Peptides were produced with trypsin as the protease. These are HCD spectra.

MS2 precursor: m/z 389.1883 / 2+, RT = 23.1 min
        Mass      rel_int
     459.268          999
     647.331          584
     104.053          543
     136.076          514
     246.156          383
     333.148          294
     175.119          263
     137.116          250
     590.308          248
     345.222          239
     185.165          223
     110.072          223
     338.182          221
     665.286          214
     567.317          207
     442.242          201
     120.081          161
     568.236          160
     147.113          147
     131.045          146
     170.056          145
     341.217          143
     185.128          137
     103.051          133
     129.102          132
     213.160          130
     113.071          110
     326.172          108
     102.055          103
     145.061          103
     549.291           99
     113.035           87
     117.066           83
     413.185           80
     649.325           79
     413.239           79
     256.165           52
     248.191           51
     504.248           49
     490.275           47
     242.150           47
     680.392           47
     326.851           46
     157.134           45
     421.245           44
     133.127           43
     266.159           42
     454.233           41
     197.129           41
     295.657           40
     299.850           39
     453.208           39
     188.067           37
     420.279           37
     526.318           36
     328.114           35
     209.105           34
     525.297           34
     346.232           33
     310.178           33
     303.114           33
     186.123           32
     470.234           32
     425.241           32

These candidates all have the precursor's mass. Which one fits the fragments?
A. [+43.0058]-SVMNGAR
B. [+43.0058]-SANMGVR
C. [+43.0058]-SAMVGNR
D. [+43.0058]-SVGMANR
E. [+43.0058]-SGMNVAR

E, which is [+43.0058]-SGMNVAR.

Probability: 0.99
Interpreted peaks: y4 at 459.268, y6 at 647.331, Imm-M at 104.053, y2 at 246.156, y1 at 175.119, y5 at 590.308, y3 at 345.222, y4-NH3 at 442.242, b1 at 131.045, b2-H2O at 170.056, a1 at 103.051, y5++ at 295.657, b2 at 188.067, GMN internal at 303.114